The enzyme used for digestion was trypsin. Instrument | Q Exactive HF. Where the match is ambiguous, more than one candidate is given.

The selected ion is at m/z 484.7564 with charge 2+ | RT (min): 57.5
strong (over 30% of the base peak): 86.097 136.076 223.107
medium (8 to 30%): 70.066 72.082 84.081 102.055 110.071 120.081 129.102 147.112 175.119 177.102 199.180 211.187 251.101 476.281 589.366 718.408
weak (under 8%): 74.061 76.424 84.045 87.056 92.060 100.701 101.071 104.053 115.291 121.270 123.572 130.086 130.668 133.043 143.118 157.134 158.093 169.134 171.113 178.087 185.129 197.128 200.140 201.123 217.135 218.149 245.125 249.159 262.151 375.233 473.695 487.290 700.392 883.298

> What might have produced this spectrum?
SYELTLSR
How sure: very strong, 99%

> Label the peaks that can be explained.
74.061 [imm T]; 84.045 [imm E-H2O]; 86.097 [imm L/I]; 102.055 [imm E]; 136.076 [imm Y]; 158.093 [y1-NH3]; 175.119 [y1]; 201.123 [internal LS]; 223.107 [a2]; 245.125 [y2-NH3]; 251.101 [b2]; 262.151 [y2]; 375.233 [y3]; 476.281 [y4]; 589.366 [y5]; 700.392 [y6-H2O]; 718.408 [y6]